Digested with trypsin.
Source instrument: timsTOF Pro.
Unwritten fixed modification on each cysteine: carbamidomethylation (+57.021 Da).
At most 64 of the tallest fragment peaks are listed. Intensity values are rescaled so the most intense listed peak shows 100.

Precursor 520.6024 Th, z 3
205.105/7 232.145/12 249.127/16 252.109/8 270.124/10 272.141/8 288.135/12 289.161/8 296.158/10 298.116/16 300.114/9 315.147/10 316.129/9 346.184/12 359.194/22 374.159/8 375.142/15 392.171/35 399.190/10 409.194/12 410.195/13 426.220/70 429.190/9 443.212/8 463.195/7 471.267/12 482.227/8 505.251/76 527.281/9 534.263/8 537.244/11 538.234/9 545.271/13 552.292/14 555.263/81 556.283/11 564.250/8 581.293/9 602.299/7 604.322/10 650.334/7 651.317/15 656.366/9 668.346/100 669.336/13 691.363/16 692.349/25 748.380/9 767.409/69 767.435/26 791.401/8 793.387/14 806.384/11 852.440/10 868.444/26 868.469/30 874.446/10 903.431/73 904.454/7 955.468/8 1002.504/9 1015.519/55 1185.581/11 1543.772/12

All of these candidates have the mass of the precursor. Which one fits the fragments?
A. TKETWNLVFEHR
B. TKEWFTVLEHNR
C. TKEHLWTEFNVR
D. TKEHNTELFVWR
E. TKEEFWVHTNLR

Choice B, TKEWFTVLEHNR. b and y ions matched in the spectrum: 1 for A, 9 for B, 1 for C, 1 for D and 1 for E.

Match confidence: 99%
Fragment ions: 252.109: int(HN); 288.135: int(EW-CO); 289.161: y2; 298.116: int(EW-H2O); 316.129: int(EW); 359.194: b3; 409.194: y3-NH3; 426.220: y3; 463.195: int(EWF); 538.234: y4-NH3; 545.271: b4; 555.263: y4; 650.334: y5-H2O; 651.317: y5-NH3; 668.346: y5; 767.409: y6; 793.387: b6; 868.469: y7; 874.446: b7-H2O